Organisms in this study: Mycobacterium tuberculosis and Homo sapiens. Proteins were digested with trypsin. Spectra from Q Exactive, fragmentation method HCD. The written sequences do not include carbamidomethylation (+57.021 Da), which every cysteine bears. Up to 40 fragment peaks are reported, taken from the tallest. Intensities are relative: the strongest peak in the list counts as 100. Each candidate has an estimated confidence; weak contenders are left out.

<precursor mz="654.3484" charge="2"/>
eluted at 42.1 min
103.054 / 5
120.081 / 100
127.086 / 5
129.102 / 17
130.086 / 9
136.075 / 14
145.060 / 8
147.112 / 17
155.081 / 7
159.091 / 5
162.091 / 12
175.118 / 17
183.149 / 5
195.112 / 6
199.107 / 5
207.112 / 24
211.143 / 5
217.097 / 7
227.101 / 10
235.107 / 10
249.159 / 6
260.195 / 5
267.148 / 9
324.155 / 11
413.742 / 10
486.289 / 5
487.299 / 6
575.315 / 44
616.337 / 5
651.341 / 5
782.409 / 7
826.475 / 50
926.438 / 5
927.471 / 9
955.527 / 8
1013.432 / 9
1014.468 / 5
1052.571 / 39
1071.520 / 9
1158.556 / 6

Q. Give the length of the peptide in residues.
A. It has 13 residues.

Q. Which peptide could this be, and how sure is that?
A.
* TGPPEPIEAAVAR (99%)

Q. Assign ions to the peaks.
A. 826.475: y8, 575.315: y11(2+), 1052.571: y10, 175.118: y1, 324.155: internal PPE, 413.742: y8(2+), 955.527: y9, 487.299: y5, 616.337: y6